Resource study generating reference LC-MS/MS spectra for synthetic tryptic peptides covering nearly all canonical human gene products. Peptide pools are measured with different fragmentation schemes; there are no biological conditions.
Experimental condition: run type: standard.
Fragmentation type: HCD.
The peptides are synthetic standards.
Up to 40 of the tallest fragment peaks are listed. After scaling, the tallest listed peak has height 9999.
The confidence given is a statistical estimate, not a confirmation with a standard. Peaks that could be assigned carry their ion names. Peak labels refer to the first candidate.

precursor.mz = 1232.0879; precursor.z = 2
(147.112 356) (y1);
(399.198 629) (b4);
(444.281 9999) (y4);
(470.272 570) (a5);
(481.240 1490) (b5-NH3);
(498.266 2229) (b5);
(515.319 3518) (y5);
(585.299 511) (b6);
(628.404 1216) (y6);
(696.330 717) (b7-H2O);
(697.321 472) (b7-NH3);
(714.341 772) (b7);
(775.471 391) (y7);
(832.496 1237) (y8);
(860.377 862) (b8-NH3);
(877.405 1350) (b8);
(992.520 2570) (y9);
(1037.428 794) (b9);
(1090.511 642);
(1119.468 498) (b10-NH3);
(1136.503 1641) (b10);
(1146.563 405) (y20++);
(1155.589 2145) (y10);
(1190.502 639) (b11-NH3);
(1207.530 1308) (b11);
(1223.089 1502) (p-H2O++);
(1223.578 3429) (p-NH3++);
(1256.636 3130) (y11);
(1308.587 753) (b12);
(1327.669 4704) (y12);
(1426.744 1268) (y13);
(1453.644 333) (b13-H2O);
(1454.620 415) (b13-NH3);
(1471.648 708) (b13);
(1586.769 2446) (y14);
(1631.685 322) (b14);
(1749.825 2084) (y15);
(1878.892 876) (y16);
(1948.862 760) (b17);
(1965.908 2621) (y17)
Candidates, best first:
  GNINVSEYC[Carbamidomethyl]VATYC[Carbamidomethyl]GFLAPSLK	almost certain
Mods: carbamidomethylation on C9 and carbamidomethylation on C14
Elemental formula: C109H167N27O34S2
Calculated monoisotopic mass: 2462.1610 Da
Mass error: +0.1 ppm
Share of listed intensity explained: 99%
Bond coverage: 17 of 21
Neutral mass: 2462.161 Da